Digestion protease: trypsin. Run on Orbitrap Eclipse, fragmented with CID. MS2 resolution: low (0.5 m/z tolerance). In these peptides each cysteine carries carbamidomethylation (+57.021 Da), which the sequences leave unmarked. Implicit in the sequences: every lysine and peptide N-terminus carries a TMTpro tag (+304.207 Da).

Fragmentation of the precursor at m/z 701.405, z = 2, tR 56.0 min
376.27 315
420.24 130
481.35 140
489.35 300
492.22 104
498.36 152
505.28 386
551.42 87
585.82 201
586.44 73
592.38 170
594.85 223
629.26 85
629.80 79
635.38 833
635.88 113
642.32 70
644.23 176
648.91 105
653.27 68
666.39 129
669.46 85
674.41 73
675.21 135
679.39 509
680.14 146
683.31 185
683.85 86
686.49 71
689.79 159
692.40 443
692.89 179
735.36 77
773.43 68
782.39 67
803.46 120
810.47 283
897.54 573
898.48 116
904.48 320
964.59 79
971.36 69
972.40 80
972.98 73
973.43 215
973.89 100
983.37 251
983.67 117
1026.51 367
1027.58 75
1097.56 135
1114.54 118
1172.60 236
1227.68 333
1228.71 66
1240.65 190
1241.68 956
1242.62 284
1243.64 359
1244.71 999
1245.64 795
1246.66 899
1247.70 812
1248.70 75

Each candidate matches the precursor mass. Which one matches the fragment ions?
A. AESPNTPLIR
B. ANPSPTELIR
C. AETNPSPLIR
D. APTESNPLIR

A, peptide AESPNTPLIR. A count of matched b and y ions gives 12 for A, 5 for B, 9 for C and 6 for D.

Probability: 99%
Fragment matches: 376.27 -> b1, 481.35 -> y4-NH3, 498.36 -> y4, 505.28 -> b2, 592.38 -> b3, 692.40 -> precursor-H2O++, 803.46 -> b5, 810.47 -> y7, 897.54 -> y8, 898.48 -> y8 iso1, 904.48 -> b6, 1026.51 -> y9, 1027.58 -> y9 iso1, 1097.56 -> b8-NH3, 1114.54 -> b8, 1227.68 -> b9, 1228.71 -> b9 iso1